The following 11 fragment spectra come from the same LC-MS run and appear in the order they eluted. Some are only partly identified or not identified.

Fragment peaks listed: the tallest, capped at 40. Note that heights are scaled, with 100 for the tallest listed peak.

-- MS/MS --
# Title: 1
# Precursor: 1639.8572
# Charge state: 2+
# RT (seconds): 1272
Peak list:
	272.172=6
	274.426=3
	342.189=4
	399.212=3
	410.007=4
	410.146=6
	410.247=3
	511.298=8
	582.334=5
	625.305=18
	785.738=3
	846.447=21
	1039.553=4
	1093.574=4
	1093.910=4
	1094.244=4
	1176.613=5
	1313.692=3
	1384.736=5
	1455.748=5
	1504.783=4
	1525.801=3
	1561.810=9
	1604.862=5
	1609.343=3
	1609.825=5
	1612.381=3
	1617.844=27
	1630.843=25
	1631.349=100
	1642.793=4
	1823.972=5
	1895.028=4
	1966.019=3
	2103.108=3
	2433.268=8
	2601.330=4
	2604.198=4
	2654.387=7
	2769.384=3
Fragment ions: 272.172 is y2 +PR | 511.298 is y5 +PAA | 582.334 is y6 +A | 846.447 is y8 +YT | 1823.972 is y19 | 1895.028 is y20 +A | 1966.019 is y21 +A | 2103.108 is y22 +H | 2654.387 is y27 | 1561.810 is y32(2+) | 342.189 is b3 +RGQ | 399.212 is b4 +G | 625.305 is b6 +PE | 1039.553 is b10 | 1176.613 is b11 +H | 1455.748 is b14 +HAA | 2433.268 is b25 | 1630.843 is prec-H2O(2+) | 1631.349 is prec-NH3(2+)
ID: RGQGPETTIVHHAAPAPVAASVGVEYTAPAAPR - fairly confident, 90%
Calculated mass: 3277.6956 Da
Error: +1.3 ppm

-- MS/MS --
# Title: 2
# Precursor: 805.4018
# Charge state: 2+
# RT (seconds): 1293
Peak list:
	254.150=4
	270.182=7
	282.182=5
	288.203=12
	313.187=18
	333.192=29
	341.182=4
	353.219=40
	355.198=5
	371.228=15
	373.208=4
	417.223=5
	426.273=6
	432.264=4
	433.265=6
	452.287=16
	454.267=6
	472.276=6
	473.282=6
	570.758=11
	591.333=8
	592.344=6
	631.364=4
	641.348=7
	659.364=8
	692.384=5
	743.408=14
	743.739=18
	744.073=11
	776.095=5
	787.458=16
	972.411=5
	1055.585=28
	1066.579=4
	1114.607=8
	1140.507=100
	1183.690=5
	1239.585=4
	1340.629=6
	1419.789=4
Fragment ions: 417.223 is y3 +NQR | 972.411 is y7 | 1140.507 is y9 +PA | 570.758 is y9(2+) | 1239.585 is y10 +V | 1340.629 is y11 +T | 270.182 is b3 +AVV | 371.228 is b4 +T | 353.219 is b4-H2O | 452.287 is b5-H2O
ID: AVVTVPAYYNDNQR - fairly confident, 90%
Calculated mass: 1608.7896 Da
Error: -0.4 ppm

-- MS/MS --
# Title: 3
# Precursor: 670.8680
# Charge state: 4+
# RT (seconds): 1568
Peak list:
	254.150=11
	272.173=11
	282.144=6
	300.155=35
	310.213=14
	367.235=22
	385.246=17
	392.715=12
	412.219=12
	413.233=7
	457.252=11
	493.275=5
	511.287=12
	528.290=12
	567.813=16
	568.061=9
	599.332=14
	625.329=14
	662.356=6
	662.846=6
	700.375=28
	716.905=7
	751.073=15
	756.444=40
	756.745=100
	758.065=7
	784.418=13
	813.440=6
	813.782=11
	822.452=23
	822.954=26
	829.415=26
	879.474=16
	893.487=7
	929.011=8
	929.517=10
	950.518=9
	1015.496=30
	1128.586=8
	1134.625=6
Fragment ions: 756.444 is y8 | 893.487 is y9 +H | 950.518 is y10 +G | 716.905 is y16(2+) | 822.452 is y18(2+) +PN | 879.474 is y19(2+) +N | 929.011 is y20(2+) +V | 756.745 is y24(3+) | 813.440 is y26(3+) +GI | 300.155 is b3 +ELG | 413.233 is b4 +I | 1134.625 is b11 | 567.813 is b11(2+) | 528.290 is y6-H2O | 282.144 is b3-H2O | 385.246 is a4 | 367.235 is internal PLGV | 412.219 is internal PADK | 511.287 is internal PADKV | 625.329 is internal PADKVN | 813.782 is y26(3+) iso1 | 822.954 is y18(2+) iso1 | 929.517 is y20(2+) iso1
ID: ELGIPADKVNPNGGAIALGHPLGVSGAR - fairly confident, 90%
Calculated mass: 2679.4456 Da
Error: -1.0 ppm
Probably co-isolated: LTLWETAAGQPR [z=2] - 272.173 is y2 | 457.252 is y4 | 700.375 is y7 | 829.415 is y8 | 1015.496 is y9 | 1128.586 is y10

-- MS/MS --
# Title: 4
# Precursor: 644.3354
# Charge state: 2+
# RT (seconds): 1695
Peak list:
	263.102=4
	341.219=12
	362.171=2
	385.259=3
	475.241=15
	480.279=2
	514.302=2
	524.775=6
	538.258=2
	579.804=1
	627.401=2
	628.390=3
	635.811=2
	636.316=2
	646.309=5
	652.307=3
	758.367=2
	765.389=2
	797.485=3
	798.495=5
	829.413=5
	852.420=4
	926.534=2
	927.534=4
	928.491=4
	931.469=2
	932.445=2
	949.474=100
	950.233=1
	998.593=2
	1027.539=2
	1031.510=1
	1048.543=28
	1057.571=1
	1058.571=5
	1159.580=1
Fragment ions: 385.259 is y3 +PIR | 514.302 is y4 +E | 797.485 is y7 +GLL | 926.534 is y8 +E | 1057.571 is y9 +M | 635.811 is prec-NH3(2+) | 636.316 is prec-NH3(2+) iso1
ID: TEMEGLLEPIR - fairly confident, 90%
Calculated mass: 1286.6540 Da
Error: +1.7 ppm

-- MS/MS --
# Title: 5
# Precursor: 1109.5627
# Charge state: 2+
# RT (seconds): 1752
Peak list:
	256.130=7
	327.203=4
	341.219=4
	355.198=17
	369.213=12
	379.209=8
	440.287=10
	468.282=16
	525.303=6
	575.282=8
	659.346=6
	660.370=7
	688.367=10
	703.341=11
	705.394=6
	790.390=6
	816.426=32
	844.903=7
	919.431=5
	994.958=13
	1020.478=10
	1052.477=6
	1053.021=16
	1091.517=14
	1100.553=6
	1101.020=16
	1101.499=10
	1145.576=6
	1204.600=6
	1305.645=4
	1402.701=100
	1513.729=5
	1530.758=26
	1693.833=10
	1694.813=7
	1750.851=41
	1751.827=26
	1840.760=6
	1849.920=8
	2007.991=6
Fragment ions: 659.346 is y6 | 790.390 is y7 +M | 919.431 is y8 +E | 1020.478 is y9 +T | 1091.517 is y10 +A | 1204.600 is y11 +L | 1305.645 is y12 +T | 1402.701 is y13 +P | 1530.758 is y14 +Q | 1693.833 is y15 +Y | 1750.851 is y16 +G | 1849.920 is y17 +V | 2007.991 is y19 +SA | 1053.021 is y20(2+) +P | 369.213 is b4 | 468.282 is b5 +V | 525.303 is b6 +G | 688.367 is b7 +Y | 816.426 is b8 +Q | 1513.729 is y14-NH3 | 341.219 is a4 | 440.287 is a5 | 660.370 is a7 | 1100.553 is prec-H2O(2+) | 256.130 is internal PSA | 355.198 is internal PSAV | 575.282 is internal PSAVGY
ID: IPSAVGYQPTLATEMGGLQER - confident, 99%
Calculated mass: 2217.1100 Da
Error: +0.4 ppm

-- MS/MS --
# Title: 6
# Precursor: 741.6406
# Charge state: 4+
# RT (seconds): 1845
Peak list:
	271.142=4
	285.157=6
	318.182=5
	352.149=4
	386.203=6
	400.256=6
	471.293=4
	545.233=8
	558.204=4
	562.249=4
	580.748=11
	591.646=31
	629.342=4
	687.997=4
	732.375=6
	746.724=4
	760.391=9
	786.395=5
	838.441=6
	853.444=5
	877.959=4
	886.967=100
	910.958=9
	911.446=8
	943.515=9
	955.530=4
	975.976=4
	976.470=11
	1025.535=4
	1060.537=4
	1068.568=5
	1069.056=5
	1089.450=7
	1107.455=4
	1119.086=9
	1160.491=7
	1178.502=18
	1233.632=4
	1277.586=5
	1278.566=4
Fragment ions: 760.391 is y13(2+) | 838.441 is y15(2+) +GV | 886.967 is y16(2+) +P | 591.646 is y16(3+) | 943.515 is y17(2+) +I | 629.342 is y17(3+) | 1068.568 is y19(2+) +SY | 1119.086 is y20(2+) +T | 386.203 is b4 | 877.959 is y16-H2O(2+) | 1060.537 is b10-H2O | 285.157 is internal NGI | 352.149 is internal TSY
ID: LTNGIEVTSYIPGVGHNLQEHSVVMIR - fairly confident, 90%
Calculated mass: 2962.5335 Da
Error: -0.1 ppm

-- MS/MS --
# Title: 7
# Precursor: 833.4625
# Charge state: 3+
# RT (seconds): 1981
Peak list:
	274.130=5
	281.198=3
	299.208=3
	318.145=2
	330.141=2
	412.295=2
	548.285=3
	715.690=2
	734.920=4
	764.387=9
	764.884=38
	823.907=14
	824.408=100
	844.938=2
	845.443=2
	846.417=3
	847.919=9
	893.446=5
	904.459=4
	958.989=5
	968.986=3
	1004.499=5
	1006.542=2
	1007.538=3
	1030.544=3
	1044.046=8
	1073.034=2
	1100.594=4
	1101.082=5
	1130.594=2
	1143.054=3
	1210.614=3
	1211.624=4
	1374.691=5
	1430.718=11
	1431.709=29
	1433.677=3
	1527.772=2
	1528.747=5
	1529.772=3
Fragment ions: 846.417 is y7 | 1030.544 is y9 +AI | 844.938 is y16(2+) | 958.989 is y18(2+) +DL | 1044.046 is y20(2+) +GI | 1100.594 is y21(2+) +I | 299.208 is b3 +GKI | 412.295 is b4 +I | 734.920 is b15(2+) | 1211.624 is y11-NH3 | 1006.542 is y19-H2O(2+) | 281.198 is b3-H2O | 845.443 is y16(2+) iso1
ID: GKIIGIDLGTTNSVVAIMEGREPK - fairly confident, 90%
Calculated mass: 2497.3574 Da
Error: +3.3 ppm

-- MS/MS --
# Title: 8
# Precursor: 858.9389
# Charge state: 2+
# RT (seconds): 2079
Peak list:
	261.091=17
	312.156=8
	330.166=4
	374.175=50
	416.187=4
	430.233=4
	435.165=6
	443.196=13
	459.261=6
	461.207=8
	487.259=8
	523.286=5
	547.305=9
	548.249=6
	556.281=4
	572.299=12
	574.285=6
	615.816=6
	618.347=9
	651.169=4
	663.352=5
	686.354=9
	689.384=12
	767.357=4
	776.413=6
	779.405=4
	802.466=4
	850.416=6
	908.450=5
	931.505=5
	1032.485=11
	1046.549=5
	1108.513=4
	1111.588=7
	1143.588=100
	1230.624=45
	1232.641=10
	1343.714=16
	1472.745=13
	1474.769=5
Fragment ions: 547.305 is y5 | 618.347 is y6 +A | 689.384 is y7 +A | 802.466 is y8 +L | 931.505 is y9 +E | 1046.549 is y10 +D | 1143.588 is y11 +P | 572.299 is y11(2+) | 1230.624 is y12 +S | 615.816 is y12(2+) | 1343.714 is y13 +L | 1472.745 is y14 +E | 374.175 is b3 +IME | 487.259 is b4 +L | 574.285 is b5 +S | 330.166 is y3-NH3 | 663.352 is y13-H2O(2+) | 556.281 is b5-H2O | 459.261 is a4 | 850.416 is prec-NH3(2+) | 261.091 is internal ME | 461.207 is internal MELS
ID: IMELSPDELAASLEAK - confident, 99%
Calculated mass: 1715.8652 Da
Error: -1.1 ppm

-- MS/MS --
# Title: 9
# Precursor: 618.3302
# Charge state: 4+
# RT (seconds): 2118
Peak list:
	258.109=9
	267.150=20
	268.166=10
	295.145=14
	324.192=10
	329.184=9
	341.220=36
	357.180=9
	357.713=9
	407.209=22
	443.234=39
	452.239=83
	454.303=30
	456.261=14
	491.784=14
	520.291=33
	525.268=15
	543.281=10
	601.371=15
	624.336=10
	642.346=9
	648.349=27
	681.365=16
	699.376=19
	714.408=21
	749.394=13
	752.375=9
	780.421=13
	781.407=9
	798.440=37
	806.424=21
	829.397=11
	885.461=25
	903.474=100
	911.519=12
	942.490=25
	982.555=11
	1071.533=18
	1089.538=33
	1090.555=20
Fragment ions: 407.209 is y3 +TMR | 520.291 is y4 +L | 648.349 is y5 +Q | 749.394 is y6 +T | 806.424 is y7 +G | 903.474 is y8 +P | 452.239 is y8(2+) | 1089.538 is y10 +GE | 543.281 is b6 | 642.346 is b7 +V | 699.376 is b8 +G | 798.440 is b9 +V | 911.519 is b10 +I | 982.555 is b11 +A | 885.461 is y8-H2O | 443.234 is y8-H2O(2+) | 1071.533 is y10-H2O | 268.166 is b3-H2O | 525.268 is b6-H2O | 624.336 is b7-H2O | 681.365 is b8-H2O | 780.421 is b9-H2O | 258.109 is internal GEA | 329.184 is internal QSI | 341.220 is internal GVIA | 357.180 is internal VGEA
ID: VSVGEAVGVIAAQSIGEPGTQLTMR - confident, 99%
Calculated mass: 2469.2897 Da
Error: +0.8 ppm

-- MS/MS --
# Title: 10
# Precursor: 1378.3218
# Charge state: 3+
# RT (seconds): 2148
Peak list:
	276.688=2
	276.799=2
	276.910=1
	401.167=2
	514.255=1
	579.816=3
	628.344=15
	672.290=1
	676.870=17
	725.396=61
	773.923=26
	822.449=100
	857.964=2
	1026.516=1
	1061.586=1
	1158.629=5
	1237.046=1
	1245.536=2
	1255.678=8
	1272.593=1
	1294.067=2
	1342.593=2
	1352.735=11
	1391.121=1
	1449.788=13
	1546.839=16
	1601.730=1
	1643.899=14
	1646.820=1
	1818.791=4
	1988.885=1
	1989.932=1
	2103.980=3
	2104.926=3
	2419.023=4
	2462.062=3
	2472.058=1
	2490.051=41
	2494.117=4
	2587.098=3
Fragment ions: 1061.586 is y10 | 1158.629 is y11 +P | 579.816 is y11(2+) | 1255.678 is y12 +P | 628.344 is y12(2+) | 1352.735 is y13 +P | 676.870 is y13(2+) | 1449.788 is y14 +P | 725.396 is y14(2+) | 1546.839 is y15 +P | 773.923 is y15(2+) | 1643.899 is y16 +P | 822.449 is y16(2+) | 857.964 is y17(2+) +A | 401.167 is b4 | 514.255 is b5 +I | 1818.791 is b16 | 1988.885 is b18 +GL | 2419.023 is b22 | 2490.051 is b23 +A | 1245.536 is b23(2+) | 2587.098 is b24 +P | 1294.067 is b24(2+) | 1342.593 is b25(2+) +P | 1391.121 is b26(2+) +P | 2472.058 is b23-H2O | 2462.062 is a23
ID: GLDDIEMDDVDMDRVVGLDGEEAPPPPPPPAQGITAFTR - fairly confident, 90%
Calculated mass: 4131.9405 Da
Error: +0.7 ppm

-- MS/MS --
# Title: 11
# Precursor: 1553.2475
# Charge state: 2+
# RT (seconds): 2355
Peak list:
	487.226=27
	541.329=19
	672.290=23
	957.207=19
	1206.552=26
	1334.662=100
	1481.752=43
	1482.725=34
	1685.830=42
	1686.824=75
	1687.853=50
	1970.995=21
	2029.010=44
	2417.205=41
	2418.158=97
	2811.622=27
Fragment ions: 1334.662 is y11 | 1481.752 is y12 +F | 1685.830 is y14 +GF | 1970.995 is y17 +ATI | 2417.205 is y21 | 1206.552 is b12 | 1686.824 is y14 iso1
ID: ATIANM(+15.99)APEYGATIGFFPVDEESLNYLR - tentative, 60%

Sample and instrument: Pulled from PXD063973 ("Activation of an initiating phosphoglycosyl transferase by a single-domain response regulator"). Organism(s): Myxococcus xanthus DK 1622. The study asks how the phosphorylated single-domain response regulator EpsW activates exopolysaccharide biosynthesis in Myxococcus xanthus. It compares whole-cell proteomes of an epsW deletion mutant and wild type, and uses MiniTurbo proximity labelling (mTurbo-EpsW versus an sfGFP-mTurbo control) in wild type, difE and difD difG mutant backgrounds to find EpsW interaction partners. The sample was digested using trypsin. Precursors were fragmented using HCD; instrument: Orbitrap Exploris 480.